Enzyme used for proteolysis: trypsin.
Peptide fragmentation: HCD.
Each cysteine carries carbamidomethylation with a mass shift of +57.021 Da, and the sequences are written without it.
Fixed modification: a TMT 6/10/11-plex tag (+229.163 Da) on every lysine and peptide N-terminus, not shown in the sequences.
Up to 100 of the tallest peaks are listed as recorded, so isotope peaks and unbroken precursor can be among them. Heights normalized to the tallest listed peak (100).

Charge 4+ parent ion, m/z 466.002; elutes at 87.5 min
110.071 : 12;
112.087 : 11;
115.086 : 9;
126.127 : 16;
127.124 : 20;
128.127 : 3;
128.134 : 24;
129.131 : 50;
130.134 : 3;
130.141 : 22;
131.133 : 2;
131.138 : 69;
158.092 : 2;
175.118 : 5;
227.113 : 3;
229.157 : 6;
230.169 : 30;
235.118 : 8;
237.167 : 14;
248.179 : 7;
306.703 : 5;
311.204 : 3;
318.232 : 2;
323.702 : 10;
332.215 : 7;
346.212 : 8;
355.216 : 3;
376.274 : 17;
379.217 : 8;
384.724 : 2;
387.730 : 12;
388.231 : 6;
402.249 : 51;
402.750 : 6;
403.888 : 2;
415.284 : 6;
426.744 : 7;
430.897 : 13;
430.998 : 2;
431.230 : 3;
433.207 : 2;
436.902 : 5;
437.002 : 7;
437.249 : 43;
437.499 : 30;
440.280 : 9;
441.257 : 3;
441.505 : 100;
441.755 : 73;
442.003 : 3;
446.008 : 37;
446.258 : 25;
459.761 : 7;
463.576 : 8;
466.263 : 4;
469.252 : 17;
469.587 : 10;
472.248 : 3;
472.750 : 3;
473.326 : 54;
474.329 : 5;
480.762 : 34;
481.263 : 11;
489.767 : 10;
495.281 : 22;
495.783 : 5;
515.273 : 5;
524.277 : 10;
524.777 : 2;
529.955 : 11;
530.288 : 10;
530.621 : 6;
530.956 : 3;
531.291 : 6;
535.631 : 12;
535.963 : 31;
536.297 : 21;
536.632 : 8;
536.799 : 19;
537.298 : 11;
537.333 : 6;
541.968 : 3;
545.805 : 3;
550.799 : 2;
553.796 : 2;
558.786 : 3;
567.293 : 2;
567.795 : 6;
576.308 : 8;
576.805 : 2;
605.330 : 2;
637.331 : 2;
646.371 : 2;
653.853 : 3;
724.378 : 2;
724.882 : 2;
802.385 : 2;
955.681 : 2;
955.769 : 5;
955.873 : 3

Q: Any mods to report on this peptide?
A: Yes, namely phosphorylation on T5.

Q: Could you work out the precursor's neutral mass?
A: 1859.979 Da; that is (m/z − 1.00728) times 4.

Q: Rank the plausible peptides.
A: ARPHT[+79.9663]ADSSRPK
Confidence: very high

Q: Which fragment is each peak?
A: 441.505 (precursor-H3PO4++++) | 441.755 (precursor-H3PO4++++ M+1) | 131.138 (reporter) | 473.326 (y2) | 402.249 (y5++) | 129.131 (reporter) | 480.762 (b7-H3PO4++) | 230.169 (tag ion) | 128.134 (reporter) | 495.281 (y7++) | 130.141 (reporter) | 127.124 (reporter) | 376.274 (y1) | 126.127 (reporter) | 237.167 (y2++) | 110.071 (Imm-H) | 387.730 (b5-H3PO4++) | 481.263 (b7-H3PO4++ M+1) | 112.087 (Imm-R-NH3) | 524.277 (b8-H3PO4++) | 440.280 (b2-NH3) | 235.118 (int PH) | 346.212 (b4++) | 459.761 (y6++) | 229.157 (b2++) | 537.333 (b3-NH3) | 388.231 (b5-H3PO4++ M+1) | 567.795 (b9-H3PO4++) | 402.750 (y5++ M+1) | 474.329 (y2 M+1) | 306.703 (y3-NH3++) | 495.783 (y7++ M+1) | 653.853 (y10-H3PO4++) | 442.003 (precursor-H3PO4++++ M+2) | 130.134 (reporter) | 128.127 (reporter) | 605.330 (y9-H3PO4++) | 131.133 (reporter) | 524.777 (b8-H3PO4++ M+1)

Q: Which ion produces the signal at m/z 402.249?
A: The annotation at m/z 402.249 is y5++, which stands for the last 5 residues (SSRPK), charge 2+.